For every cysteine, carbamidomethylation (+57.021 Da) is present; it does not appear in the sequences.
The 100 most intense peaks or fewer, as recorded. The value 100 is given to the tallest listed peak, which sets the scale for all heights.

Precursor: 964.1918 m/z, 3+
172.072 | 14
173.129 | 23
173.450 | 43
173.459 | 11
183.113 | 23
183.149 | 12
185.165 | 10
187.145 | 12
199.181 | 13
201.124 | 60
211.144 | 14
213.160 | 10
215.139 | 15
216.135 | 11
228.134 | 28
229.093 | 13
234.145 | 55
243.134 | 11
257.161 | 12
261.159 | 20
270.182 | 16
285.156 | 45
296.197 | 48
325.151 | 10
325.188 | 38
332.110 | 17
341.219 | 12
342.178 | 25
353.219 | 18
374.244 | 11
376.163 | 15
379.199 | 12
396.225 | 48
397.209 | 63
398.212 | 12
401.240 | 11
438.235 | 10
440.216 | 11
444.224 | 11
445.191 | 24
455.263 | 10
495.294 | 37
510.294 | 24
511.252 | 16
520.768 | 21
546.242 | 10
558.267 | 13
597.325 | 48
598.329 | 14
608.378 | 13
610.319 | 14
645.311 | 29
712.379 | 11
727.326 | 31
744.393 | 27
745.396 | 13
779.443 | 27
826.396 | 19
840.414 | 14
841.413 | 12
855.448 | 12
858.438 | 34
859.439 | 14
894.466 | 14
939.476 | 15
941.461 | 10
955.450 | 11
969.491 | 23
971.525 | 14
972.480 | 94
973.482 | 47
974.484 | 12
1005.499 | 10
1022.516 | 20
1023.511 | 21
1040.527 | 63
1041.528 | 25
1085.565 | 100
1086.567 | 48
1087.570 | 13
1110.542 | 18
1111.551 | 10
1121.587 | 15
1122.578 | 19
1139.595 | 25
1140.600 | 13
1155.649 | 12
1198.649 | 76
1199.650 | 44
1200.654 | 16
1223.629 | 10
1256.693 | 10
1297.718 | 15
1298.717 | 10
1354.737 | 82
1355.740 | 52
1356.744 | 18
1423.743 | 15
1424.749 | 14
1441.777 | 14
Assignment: VTISEDPLNAVINGIGVLLNNFSLYSK
Confidence: 99%
Modifications: none; Calculated mass: 2889.5488 Da; Error: +1.7 ppm; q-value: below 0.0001; From protein: Cell shape-determining protein MreB (ppx, D5RDX3); Protein positions: 319-345; Residues whose order the peaks leave open: V1-T2, I3-S4, E5-D6, P7-L8, I12-G14, S26-K27
Ions assigned:
* 1085.565 = y9
* 972.480 = y8
* 1354.737 = y12
* 1198.649 = y10
* 397.209 = y3
* 1040.527 = b10
* 201.124 = b2
* 234.145 = y2
* 1355.740 = y12 M+1
* 1086.567 = y9 M+1
* 296.197 = b3-H2O
* 396.225 = int(PLNA)
* 597.325 = y5
* 973.482 = y8 M+1
* 285.156 = int(NAV)
* 1199.650 = y10 M+1
* 325.188 = int(PLN)
* 495.294 = int(PLNAV)
* 858.438 = y7
* 645.311 = b6
* 228.134 = int(LN)
* 744.393 = y6
* 342.178 = int(LNN)
* 1041.528 = b10 M+1
* 1139.595 = b11
* 510.294 = y4
* 445.191 = int(ISED)
* 969.491 = b9
* 183.113 = b2-H2O
* 173.129 = a2
* 1023.511 = b10-H2O M+1
* 1022.516 = b10-H2O
* 1122.578 = b11-NH3
* 1356.744 = y12 M+2
* 332.110 = int(SED)
* 1200.654 = y10 M+2
* 270.182 = int(IGV)
* 511.252 = int(FSLY)
* 1297.718 = y11
* 215.139 = int(TI)
* 1121.587 = b11-H2O
* 376.163 = int(NNF)
* 1423.743 = b14
* 859.439 = y7 M+1
* 172.072 = int(NG)
* 598.329 = y5 M+1
* 1424.749 = b14 M+1
* 211.144 = int(PL)
* 608.378 = int(PLNAVI)
* 1140.600 = b11 M+1
* 745.396 = y6 M+1
* 1087.570 = y9 M+2
* 229.093 = int(NN)
* 187.145 = int(TI-CO)
* 379.199 = y3-H2O
* 341.219 = int(LLN)
* 398.212 = y3 M+1
* 183.149 = int(PL-CO)
* 855.448 = b8
* 974.484 = y8 M+2
* 955.450 = y8-NH3
* 401.240 = b4
* 440.216 = int(DPLN)
* 216.135 = y2-H2O
* 185.165 = int(VI-CO)
* 1298.717 = y11 M+1
* 213.160 = int(VI)
* 455.263 = int(LLNN)

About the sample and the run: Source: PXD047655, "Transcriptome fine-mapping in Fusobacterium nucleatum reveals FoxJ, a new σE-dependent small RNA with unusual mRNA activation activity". The sample derives from Fusobacterium nucleatum subsp. nucleatum ATCC 23726. Sample details: strain: ATCC 23726; material: cells; genome: NZ_CP028109.1. The digest was prepared with trypsin. Instrument: Orbitrap Fusion; fragmentation: HCD.